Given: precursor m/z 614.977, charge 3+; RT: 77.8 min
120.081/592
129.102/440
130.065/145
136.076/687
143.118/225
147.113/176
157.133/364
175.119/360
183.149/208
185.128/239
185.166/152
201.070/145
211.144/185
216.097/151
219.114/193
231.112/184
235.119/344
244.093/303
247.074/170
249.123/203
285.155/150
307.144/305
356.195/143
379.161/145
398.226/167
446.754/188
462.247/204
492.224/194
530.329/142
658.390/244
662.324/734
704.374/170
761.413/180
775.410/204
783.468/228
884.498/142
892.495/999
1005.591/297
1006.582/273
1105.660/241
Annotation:
175.119: y1
530.329: y4
658.390: y5
398.226: y6++
892.495: y7
446.754: y7++
1005.591: y8
247.074: b2
379.161: int(TNY)
136.076: immonium Y
Top candidate: MDNTNYVLPHQLIER (confidence 99%)
Mods: none
Elemental formula: C80H127N23O25S
Calculated mass: 1841.9094 Da
Cleavages seen: 7 of 14
Neutral mass: 1841.909 Da
Residues whose order the peaks leave open: M1-D2, N3-V7, L12-E14

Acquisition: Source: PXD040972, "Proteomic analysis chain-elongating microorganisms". A chain-elongating enrichment culture dominated by Clostridium kluyveri was grown in batch bioreactors with ethanol as the only substrate (or with added acetate or butyrate) to test whether the catabolic stoichiometry shifts, for example to direct ethanol-to-hexanoate conversion. Whole-cell shotgun proteomics compared biomass from the inoculum with samples taken at the start of later metabolic phases of the ethanol-only batch, each injected in technical replicate. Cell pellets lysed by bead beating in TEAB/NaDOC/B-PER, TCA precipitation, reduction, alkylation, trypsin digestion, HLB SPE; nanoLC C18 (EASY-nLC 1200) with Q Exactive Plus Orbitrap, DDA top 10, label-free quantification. Sample conditions: organism: Clostridium kluyveri-dominated enrichment culture; material: cell pellet; medium: mineral medium. For digestion, trypsin was used. Fragmentation mode: HCD.